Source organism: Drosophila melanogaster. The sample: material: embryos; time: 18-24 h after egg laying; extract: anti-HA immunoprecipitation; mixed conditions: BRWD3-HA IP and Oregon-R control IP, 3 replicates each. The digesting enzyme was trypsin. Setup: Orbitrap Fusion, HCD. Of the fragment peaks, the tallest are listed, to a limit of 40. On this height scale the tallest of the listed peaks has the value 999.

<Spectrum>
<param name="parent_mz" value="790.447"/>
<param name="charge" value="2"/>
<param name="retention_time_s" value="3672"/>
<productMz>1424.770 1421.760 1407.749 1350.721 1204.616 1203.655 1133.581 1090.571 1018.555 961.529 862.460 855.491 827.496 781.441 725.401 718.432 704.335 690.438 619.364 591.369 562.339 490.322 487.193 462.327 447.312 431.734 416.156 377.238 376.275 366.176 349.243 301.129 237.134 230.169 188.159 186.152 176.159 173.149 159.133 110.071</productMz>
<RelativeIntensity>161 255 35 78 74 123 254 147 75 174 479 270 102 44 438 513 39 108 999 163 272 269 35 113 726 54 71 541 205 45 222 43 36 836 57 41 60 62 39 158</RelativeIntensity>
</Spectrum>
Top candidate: (+229.16)-FIEVHYDAK(+229.16)
Certainty: very high
Calculated mass: 1578.8812 Da | Explained intensity: 90% | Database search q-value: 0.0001 | From protein: Myosin heavy chain 95F (jar, Q01989) | Protein's organism: Drosophila melanogaster | Order taken from the database: none
Marked peaks:
376.275: y1
447.312: y2
562.339: y3
725.401: y4
862.460: y5
431.734: y5++
961.529: y6
1090.571: y7
1203.655: y8
377.238: b1
490.322: b2
619.364: b3
718.432: b4
855.491: b5
1018.555: b6
1133.581: b7
1204.616: b8
349.243: a1
462.327: a2
591.369: a3
690.438: a4
827.496: a5
781.441: parent-H2O++
237.134: int VH
301.129: int HY
366.176: int EVH
416.156: int HYD
487.193: int HYDA
110.071: Imm-H
230.169: whole tag